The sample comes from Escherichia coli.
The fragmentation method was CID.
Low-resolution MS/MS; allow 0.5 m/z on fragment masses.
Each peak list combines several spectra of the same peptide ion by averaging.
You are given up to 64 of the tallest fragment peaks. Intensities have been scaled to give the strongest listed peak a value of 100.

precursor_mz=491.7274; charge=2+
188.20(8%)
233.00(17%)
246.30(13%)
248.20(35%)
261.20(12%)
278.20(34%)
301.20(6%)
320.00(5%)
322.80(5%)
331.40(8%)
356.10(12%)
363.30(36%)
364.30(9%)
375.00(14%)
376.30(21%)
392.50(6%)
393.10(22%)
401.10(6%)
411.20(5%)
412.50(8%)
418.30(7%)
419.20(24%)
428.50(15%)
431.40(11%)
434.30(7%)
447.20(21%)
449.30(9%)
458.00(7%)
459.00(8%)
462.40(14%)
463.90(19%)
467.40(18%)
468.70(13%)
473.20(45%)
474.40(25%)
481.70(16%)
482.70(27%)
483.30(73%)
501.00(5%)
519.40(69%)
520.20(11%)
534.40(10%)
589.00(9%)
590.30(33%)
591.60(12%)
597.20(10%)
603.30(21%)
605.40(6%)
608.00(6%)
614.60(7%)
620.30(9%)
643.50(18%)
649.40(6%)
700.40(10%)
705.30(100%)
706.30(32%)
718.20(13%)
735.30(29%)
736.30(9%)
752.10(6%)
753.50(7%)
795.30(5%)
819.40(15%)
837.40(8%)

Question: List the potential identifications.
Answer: YNDAGVDTK, high, 99%

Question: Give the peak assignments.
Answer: 705.30 -> y7 | 519.40 -> y5 | 363.30 -> y3 | 248.20 -> y2 | 278.20 -> b2 | 590.30 -> y6 | 706.30 -> y7 isotope | 735.30 -> b7 | 482.70 -> precursor-H2O²⁺ | 393.10 -> b3 | 603.30 -> b6-NH3 | 447.20 -> b4-NH3 | 819.40 -> y8 | 375.00 -> b3-H2O | 462.40 -> y4 | 718.20 -> b7-NH3 | 261.20 -> b2-NH3 | 736.30 -> b7 isotope | 620.30 -> b6 | 364.30 -> y3 isotope

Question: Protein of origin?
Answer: Glucans biosynthesis protein D (mdoD, P40120), residues 140 to 148.